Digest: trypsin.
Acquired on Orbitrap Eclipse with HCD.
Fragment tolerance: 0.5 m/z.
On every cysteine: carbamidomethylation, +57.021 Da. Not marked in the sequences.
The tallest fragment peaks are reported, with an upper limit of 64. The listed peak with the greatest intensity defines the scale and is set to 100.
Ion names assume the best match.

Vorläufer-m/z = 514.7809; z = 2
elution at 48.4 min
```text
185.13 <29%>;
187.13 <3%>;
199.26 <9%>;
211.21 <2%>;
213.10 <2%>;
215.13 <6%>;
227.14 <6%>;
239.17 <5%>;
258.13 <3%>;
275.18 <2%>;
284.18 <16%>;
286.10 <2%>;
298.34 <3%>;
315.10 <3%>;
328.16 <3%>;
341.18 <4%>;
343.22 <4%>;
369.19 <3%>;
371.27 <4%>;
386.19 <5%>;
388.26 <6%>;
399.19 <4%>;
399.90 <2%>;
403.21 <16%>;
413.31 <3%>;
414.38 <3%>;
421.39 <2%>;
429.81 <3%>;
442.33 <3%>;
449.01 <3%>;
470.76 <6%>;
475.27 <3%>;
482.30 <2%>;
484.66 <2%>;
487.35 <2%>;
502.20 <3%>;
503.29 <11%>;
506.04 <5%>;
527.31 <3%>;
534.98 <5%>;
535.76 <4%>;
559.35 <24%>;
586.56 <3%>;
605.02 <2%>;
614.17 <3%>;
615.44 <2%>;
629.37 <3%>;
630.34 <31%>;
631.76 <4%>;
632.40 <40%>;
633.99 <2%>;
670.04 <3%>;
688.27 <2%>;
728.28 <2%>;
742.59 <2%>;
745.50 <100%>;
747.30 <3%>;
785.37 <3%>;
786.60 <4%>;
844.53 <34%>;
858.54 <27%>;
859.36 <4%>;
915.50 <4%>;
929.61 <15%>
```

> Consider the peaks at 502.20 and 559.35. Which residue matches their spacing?
The residue matching the gap of 57.15 is glycine (G), residue mass 57.02.

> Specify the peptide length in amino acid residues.
Length: 10 residues.

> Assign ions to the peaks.
403.21: y3 +PMR; 502.20: y4 +V; 559.35: y5 +G; 630.34: y6 +A; 745.50: y7 +D; 844.53: y8 +V; 185.13: b2 +AL; 284.18: b3 +V; 399.19: b4 +D; 527.31: b6 +AG; 386.19: y3-NH3; 371.27: a4

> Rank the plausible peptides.
1. ALVDAGVPMR [99%]

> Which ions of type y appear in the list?
y3, y4, y5, y6, y7 and y8.